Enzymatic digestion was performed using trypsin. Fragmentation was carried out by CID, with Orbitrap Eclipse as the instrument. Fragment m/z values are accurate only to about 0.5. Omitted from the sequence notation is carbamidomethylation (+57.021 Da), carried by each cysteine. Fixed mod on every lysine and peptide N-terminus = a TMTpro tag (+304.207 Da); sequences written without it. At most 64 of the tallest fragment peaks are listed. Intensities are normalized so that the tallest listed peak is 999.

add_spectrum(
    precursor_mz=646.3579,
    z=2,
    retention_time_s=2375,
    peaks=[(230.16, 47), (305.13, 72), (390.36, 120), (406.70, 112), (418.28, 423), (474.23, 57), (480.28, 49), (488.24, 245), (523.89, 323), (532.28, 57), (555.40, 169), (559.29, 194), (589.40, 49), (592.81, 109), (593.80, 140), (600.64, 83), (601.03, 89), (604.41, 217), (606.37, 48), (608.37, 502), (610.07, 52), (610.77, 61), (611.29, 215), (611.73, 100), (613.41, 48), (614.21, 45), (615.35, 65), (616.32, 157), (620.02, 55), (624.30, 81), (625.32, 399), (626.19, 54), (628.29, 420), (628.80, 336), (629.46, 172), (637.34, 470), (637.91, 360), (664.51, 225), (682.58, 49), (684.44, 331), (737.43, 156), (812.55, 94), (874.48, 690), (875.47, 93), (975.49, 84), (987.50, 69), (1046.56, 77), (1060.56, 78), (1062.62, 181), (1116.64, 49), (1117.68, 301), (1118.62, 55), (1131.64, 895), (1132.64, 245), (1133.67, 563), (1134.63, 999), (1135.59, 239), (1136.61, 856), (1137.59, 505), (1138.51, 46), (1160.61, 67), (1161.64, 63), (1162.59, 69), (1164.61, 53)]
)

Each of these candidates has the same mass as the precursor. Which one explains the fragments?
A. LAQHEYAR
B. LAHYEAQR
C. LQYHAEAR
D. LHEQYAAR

LHEQYAAR, labeled D.

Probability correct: 99%
Peak assignments:
a1 390.36
b1 418.28
y4 480.28
b6^2 523.89
b2 555.40
y5 608.37
precursor-H2O^2 637.34
b3 684.44
y6 737.43
b4 812.55
y7 874.48
y7 isotope 875.47
b5 975.49
b6 1046.56
b7 1117.68
b7 isotope 1118.62